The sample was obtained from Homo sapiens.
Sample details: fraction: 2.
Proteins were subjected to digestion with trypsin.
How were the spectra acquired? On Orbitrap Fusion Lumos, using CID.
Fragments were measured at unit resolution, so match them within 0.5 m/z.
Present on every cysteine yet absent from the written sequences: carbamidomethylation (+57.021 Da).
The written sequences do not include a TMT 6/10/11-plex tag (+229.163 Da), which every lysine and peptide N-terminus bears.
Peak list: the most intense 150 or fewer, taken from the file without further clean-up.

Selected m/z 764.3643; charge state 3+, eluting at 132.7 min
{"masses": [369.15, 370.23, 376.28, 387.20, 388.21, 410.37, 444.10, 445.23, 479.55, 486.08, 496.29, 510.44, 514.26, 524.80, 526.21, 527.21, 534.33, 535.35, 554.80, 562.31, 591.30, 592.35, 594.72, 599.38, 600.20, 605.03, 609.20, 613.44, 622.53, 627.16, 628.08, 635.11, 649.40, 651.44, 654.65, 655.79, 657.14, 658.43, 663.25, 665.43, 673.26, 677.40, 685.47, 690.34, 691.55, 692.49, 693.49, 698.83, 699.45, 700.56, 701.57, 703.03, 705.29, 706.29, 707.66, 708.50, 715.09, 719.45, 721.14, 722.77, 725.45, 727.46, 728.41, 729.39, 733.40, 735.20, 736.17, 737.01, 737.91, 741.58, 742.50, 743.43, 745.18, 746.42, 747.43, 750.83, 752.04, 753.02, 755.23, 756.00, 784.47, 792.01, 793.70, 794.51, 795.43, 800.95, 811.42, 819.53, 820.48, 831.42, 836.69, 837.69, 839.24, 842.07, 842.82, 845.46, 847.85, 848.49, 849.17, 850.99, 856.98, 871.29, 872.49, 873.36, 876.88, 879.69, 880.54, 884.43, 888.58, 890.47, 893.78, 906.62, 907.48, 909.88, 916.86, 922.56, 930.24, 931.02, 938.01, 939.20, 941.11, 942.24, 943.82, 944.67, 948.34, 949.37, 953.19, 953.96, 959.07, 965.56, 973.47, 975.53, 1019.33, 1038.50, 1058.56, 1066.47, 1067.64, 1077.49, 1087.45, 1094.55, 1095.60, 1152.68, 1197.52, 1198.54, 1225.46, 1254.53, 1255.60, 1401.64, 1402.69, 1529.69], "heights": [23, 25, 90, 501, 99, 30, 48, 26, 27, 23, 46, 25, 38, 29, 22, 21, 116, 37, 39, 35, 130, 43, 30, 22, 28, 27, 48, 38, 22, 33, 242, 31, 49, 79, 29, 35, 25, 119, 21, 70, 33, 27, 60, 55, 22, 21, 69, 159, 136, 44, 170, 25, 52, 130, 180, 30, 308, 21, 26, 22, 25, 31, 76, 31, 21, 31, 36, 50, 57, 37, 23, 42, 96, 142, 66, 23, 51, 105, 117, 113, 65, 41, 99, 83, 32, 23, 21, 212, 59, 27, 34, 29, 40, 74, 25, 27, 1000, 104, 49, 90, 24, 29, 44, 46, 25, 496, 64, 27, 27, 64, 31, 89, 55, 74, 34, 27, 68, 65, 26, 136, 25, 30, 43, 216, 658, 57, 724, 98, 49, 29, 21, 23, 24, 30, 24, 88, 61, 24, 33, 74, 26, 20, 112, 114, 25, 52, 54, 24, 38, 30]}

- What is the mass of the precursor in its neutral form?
  The value is 2290.071 Da, the product of (m/z − 1.00728) and 3.

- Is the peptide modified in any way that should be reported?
  No, there is none to report.

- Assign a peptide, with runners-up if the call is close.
  TIFDLSCMGFQGNGFPDR
Reliability: very high
Alternative assignments: none

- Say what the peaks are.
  {"387.20": "y3+", "388.21": "y3+ isotope", "534.33": "y4+", "535.35": "y4+ isotope", "591.30": "y5+ or b3+", "628.08": "b9++", "701.57": "b10++", "705.29": "y6+", "706.29": "b4+", "793.70": "y14++ or b12++", "819.53": "b5+", "820.48": "b5+ isotope", "850.99": "y15++ or b13++", "879.69": "b14++", "890.47": "y8+", "906.62": "b6+", "907.48": "b6+ isotope", "953.19": "b15++", "1066.47": "b7+", "1067.64": "b7+ isotope", "1094.55": "y10+", "1095.60": "y10+ isotope", "1197.52": "b8+", "1225.46": "y11+", "1254.53": "b9+", "1401.64": "b10+", "1529.69": "b11+"}

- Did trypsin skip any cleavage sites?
  No missed sites.